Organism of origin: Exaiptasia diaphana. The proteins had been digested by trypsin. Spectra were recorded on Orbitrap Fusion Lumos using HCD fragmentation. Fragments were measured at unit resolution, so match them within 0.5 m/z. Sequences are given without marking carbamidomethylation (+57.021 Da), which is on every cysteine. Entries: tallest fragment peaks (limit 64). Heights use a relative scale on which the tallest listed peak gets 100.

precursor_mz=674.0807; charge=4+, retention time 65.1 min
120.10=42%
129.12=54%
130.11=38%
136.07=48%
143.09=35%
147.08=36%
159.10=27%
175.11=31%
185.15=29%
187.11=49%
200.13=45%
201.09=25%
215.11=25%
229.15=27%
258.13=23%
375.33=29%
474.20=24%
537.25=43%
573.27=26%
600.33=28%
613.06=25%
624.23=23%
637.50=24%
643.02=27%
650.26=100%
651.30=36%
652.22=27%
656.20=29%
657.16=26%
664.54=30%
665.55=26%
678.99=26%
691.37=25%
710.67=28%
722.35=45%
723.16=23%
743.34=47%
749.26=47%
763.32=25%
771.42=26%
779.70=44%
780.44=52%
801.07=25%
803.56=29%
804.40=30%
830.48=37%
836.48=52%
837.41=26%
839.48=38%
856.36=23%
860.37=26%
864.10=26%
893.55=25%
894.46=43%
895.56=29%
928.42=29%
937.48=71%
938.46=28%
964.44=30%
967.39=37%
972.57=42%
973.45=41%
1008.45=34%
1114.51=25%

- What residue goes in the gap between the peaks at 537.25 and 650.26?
  Between the peaks lies a gap of 113.01, matching leucine or isoleucine (L/I), for which the residue mass is 113.08.

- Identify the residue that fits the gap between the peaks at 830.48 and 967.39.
  The gap equals 136.91 and corresponds to histidine (H), which has a residue mass of 137.06.

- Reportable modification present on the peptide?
  No.

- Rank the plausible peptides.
  EHGAAALVASDIDSNQFHDDAIQIR - very strong

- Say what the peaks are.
  * 650.26 = b7
* 937.48 = y16++
* 836.48 = y14++
* 743.34 = y20+++
* 749.26 = b8
* 722.35 = y12++
* 779.70 = y13++
* 537.25 = b6
* 120.10 = imm(F)
* 830.48 = y7
* 967.39 = y8
* 651.30 = b7 isotope
* 175.11 = y1
* 375.33 = b8++
* 928.42 = y16-H2O++
* 600.33 = y5
* 864.10 = b17++
* 678.99 = y11++
* 1114.51 = y9 or y20++

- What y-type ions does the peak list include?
  y1, y5, y7, y8, y11, y12, y13, y14, y16 and y20.

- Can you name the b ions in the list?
  b6, b7, b8 and b17.

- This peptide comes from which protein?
  HP domain-containing protein (A0A913X6B7), residues 466 to 490.

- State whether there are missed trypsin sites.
  Missed sites: 0.